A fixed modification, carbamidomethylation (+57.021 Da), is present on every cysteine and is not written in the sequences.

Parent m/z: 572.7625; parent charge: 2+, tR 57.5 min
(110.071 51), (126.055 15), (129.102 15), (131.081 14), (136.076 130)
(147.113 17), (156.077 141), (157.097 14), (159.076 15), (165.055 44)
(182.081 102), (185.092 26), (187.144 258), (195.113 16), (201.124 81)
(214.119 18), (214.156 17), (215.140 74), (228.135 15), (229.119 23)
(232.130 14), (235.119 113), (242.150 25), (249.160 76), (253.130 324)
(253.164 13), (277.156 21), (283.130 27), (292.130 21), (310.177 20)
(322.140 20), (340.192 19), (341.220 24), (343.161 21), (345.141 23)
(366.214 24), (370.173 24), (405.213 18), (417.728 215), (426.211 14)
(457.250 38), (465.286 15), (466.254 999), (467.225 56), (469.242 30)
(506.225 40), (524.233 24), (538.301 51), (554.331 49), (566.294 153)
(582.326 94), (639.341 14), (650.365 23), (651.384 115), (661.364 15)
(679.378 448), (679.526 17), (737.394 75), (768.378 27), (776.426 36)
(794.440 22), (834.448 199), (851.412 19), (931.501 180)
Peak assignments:
  182.081 y1 +Y
  283.130 y2 +T
  524.233 y5 +PSG
  277.156 b2 +LY
  405.213 b3 +Q
  322.140 y3-H2O
  506.225 y5-H2O
  249.160 a2
  136.076 imm(Y)
Sequence: LYQTDPSGTY (prob. 80%)
Precursor neutral mass: 1143.510 Da

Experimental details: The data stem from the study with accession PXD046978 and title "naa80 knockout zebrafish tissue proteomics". Sample: Danio rerio. Experimental condition: material: gut; genotype: wild type. Proteins were digested with trypsin. Mass spectrometer: Orbitrap Exploris 480. Fragmentation method: HCD.